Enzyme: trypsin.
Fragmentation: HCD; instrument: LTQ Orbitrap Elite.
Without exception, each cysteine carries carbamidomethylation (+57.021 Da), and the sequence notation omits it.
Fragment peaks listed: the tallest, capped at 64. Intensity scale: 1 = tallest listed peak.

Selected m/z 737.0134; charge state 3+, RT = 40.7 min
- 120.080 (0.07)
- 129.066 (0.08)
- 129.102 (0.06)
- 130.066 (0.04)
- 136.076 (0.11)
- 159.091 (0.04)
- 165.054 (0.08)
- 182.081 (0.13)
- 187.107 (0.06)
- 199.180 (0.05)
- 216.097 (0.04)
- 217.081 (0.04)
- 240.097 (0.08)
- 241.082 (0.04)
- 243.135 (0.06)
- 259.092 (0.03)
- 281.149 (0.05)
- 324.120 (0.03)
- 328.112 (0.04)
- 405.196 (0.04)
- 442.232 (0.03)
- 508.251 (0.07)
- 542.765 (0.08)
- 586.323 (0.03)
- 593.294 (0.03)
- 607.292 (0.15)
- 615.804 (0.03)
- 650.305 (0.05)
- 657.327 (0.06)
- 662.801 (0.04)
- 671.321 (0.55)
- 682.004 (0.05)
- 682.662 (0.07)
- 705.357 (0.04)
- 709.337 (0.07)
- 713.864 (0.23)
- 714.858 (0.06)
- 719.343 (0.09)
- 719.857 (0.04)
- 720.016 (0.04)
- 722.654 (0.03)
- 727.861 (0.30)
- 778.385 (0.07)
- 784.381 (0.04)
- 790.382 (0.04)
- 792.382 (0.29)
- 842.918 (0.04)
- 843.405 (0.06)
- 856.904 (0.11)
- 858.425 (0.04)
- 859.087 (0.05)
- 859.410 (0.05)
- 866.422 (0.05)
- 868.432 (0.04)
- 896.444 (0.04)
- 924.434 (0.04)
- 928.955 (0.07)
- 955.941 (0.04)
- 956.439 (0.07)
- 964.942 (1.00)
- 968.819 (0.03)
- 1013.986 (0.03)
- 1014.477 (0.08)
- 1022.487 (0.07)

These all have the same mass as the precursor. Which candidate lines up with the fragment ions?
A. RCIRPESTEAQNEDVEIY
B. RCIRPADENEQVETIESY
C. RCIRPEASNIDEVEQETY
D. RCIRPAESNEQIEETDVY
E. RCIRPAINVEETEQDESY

Answer: D (RCIRPAESNEQIEETDVY). How many b and y ions match? 3 for A, 3 for B, 5 for C, 12 for D and 3 for E.

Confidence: 99%
Matched peaks: {"182.081": "y1", "281.149": "y2", "586.323": "b4", "442.232": "b7++", "542.765": "b9++", "607.292": "b10++", "671.321": "b11++", "727.861": "b12++", "792.382": "b13++", "856.904": "b14++", "964.942": "b16++", "1014.477": "b17++", "866.422": "b7-NH3", "662.801": "b11-NH3++", "719.343": "b12-NH3++", "955.941": "b16-H2O++", "217.081": "internal ES", "241.082": "internal EE-H2O", "243.135": "internal IE", "259.092": "internal EE", "136.076": "imm. Y", "956.439": "b16-H2O++ isotope"}